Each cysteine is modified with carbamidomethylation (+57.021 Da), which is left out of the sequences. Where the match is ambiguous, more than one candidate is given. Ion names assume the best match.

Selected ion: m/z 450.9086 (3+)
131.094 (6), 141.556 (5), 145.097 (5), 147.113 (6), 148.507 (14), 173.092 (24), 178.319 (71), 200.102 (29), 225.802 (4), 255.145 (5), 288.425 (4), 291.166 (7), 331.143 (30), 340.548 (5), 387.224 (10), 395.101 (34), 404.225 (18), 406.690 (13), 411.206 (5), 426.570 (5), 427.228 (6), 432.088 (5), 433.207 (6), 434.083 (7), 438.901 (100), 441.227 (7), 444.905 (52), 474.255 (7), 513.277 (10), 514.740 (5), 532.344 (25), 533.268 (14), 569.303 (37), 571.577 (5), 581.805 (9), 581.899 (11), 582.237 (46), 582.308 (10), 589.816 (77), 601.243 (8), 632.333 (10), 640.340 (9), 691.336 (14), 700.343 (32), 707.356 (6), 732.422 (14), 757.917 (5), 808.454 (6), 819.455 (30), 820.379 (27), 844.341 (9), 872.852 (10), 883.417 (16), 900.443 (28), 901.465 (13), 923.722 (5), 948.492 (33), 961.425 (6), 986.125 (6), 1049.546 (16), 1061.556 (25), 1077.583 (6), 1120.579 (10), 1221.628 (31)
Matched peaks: z1 at 131.094; a2 at 145.097; y1 at 147.113; b2 at 173.092; c3 at 291.166; b4 at 387.224; z4 at 404.225; y12+++ at 427.228; precursor-H2O+++ at 444.905; c5 at 532.344; z5 at 533.268; z11++ at 581.805; z11++ 13C at 582.308; y11++ at 589.816; z12++ at 632.333; y12++ at 640.340; z7 at 691.336; y7 at 707.356; c7 at 732.422; c8 at 819.455; z8 at 820.379; c9 at 948.492; c10 at 1049.546; z10 at 1061.556; y10 at 1077.583; c11 at 1120.579; c12 at 1221.628
Peptide: ATTLKEASETATK 99%
Modified residues: none
Chemical formula: C56H99N15O23
Mass error: +0.1 ppm
Matched intensity: 45%
Backbone bonds with an ion: 12 of 12
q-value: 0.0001
Observed mass: 1349.704 Da
Residues whose order the peaks leave open: none

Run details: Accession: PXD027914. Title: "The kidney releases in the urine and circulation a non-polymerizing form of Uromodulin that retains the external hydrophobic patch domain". Recorded for this sample: organism: Homo sapiens; method: Orbitrap Fusion Lumos, trypsin digest, EThcD. Digest: trypsin. The data were collected using EThcD fragmentation.